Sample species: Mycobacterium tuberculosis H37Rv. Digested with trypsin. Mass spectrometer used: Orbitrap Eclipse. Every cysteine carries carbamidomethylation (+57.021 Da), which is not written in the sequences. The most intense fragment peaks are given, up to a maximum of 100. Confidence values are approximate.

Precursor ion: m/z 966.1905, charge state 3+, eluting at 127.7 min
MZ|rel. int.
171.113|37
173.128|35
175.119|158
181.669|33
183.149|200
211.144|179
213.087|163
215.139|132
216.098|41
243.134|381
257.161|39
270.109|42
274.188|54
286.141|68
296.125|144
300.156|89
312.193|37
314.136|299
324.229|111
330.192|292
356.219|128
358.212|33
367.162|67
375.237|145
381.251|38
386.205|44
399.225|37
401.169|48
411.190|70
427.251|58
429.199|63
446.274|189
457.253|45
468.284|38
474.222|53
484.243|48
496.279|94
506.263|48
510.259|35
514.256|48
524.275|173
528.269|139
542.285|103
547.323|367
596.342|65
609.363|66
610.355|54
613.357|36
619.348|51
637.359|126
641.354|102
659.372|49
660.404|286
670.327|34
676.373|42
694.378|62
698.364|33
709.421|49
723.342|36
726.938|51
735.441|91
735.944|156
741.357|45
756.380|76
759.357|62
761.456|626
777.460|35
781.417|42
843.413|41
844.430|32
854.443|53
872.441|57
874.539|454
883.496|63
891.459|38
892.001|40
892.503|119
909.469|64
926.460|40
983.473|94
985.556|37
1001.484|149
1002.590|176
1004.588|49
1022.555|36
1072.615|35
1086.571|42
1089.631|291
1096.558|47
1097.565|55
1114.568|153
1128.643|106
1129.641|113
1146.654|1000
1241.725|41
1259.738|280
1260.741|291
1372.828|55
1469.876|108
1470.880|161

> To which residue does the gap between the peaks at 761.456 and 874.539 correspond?
Gap 113.083: leucine or isoleucine (L/I), residue mass 113.084.

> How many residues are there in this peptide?
28 residues.

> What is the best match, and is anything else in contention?
IEIADVDSTGLPDTPLLGSQLTLTATVR
Est. probability: 0.99
Other possibilities: -

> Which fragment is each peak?
171.113	GL internal
175.119	y(1)
183.149	LP-CO internal
211.144	LP internal
213.087	PD internal
215.139	a(2)
216.098	SQ internal
243.134	b(2)
257.161	y(2)-NH3
274.188	y(2)
286.141	ADV internal
296.125	PDT-H2O internal
300.156	IAD internal
312.193	TPL internal
314.136	PDT internal
324.229	PLL internal
356.219	b(3)
358.212	y(3)-NH3
375.237	y(3)
381.251	PLLG internal
386.205	LGSQ internal
399.225	IADV internal
401.169	ADVD internal
411.190	PDTP internal
429.199	EIAD internal
446.274	y(4)
468.284	PLLGS internal
524.275	b(5)-H2O
542.285	b(5)
547.323	y(5)
596.342	PLLGSQ internal
613.357	a(6)
637.359	PDTPLL internal
641.354	b(6)
660.404	y(6)
735.441	y(14)++
735.944	y(14)++ isotope
756.380	b(7)
761.456	y(7)
843.413	b(8)
874.539	y(8)
883.496	y(17)-NH3++
892.001	y(17)++
983.473	b(10)-H2O
1001.484	b(10)
1002.590	y(9)
1086.571	a(11)
1089.631	y(10)
1096.558	b(11)-H2O
1097.565	b(11)-H2O isotope
1114.568	b(11)
1128.643	y(11)-H2O
1129.641	y(11)-H2O isotope
1146.654	y(11)
1241.725	y(12)-H2O
1259.738	y(12)
1260.741	y(12) isotope
1372.828	y(13)
1469.876	y(14)
1470.880	y(14) isotope

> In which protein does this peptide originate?
Glycogen phosphorylase (glgP, P9WMW1), residues 754 to 781.

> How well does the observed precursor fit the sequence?
The m/z calculates to 966.1886, so the error is +1.9 ppm.